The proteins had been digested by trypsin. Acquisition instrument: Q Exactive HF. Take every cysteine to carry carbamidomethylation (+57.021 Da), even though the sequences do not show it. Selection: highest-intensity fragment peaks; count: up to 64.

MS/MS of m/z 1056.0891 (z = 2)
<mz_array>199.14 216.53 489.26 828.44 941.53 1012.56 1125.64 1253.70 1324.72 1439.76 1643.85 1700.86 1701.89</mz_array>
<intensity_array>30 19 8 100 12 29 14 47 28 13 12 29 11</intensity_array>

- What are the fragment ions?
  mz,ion
489.26,y3
828.44,y6
941.53,y7
1012.56,y8
1125.64,y9
1253.70,y11
1324.72,y12
1439.76,y13
1643.85,y15
1700.86,y16
199.14,b2

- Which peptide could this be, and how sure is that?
  VVIVGGFDAGAIAIPLEWQR
Estimated confidence: near certain

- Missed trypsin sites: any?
  Count: 0.

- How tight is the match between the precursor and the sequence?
  Expected m/z 1056.0860; deviation +2.9 ppm.

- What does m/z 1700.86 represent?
  m/z 1700.86 is y16: the last 16 residues (GGFDAGAIAIPLEWQR), charge 1+.